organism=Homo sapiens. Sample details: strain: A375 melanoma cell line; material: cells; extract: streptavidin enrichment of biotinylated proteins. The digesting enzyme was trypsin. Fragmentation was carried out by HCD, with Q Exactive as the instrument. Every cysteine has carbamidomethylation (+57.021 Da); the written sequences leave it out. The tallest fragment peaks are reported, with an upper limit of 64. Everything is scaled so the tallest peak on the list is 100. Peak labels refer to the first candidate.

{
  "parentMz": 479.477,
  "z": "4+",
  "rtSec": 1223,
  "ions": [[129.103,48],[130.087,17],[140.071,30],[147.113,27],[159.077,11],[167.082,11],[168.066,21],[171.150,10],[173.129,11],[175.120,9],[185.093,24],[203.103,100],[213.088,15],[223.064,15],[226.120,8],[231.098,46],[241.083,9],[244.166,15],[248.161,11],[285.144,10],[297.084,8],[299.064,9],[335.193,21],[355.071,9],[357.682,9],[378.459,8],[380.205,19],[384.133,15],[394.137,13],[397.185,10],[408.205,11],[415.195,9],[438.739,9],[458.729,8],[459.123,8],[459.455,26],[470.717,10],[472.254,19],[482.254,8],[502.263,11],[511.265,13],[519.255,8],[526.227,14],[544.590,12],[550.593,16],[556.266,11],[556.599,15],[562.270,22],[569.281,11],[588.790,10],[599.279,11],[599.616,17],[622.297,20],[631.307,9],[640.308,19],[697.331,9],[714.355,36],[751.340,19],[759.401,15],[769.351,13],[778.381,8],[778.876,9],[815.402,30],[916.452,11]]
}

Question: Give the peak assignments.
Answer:
203.103	a2
129.103	y1-H2O
231.098	b2
714.355	y6
815.402	y7
147.113	y1
562.270	y14^3
335.193	y3
472.254	y4
130.087	y1-NH3
213.088	b2-H2O
511.265	internal ERPQ
916.452	y8
248.161	y2
408.205	y7^2
397.185	internal EER-H2O
778.876	y13^2 isotope
357.682	y6^2
415.195	internal EER
697.331	y6-NH3
458.729	y8^2
519.255	y13^3
778.381	y13^2

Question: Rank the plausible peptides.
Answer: {"TEEERPQETTNQHSTK": "99%"}

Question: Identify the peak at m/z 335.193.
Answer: For m/z 335.193, the assignment is y3: the last 3 residues (STK), charge 1+.